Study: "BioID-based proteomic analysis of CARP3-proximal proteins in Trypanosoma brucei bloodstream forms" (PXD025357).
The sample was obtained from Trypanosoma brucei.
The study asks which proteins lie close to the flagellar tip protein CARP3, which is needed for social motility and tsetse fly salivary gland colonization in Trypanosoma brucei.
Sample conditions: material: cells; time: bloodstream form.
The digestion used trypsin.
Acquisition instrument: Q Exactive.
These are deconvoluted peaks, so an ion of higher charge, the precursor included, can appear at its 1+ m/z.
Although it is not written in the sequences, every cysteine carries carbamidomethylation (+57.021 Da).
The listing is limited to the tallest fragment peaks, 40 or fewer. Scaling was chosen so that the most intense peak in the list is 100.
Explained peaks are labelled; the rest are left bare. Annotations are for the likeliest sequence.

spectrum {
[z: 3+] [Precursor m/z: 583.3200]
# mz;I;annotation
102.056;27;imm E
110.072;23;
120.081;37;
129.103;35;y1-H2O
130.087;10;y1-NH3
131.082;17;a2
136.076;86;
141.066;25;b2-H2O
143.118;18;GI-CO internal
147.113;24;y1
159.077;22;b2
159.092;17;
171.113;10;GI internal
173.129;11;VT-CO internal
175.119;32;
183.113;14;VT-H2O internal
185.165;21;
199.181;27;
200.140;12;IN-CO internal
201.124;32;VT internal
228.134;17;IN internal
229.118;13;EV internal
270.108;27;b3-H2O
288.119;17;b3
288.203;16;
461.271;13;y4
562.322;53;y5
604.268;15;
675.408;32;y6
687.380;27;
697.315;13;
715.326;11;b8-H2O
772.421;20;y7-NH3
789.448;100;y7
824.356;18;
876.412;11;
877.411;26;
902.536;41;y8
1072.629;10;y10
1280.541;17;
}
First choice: GTEVTSTGIINLTNTVK, almost certain, 99%
Bond coverage: 9 of 16 | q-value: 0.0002 | Protein match: Paraflagellar rod component (Tb10.6k15.0810, Q38A18) | Protein positions: 719-735 | Measured neutral mass: 1746.938 Da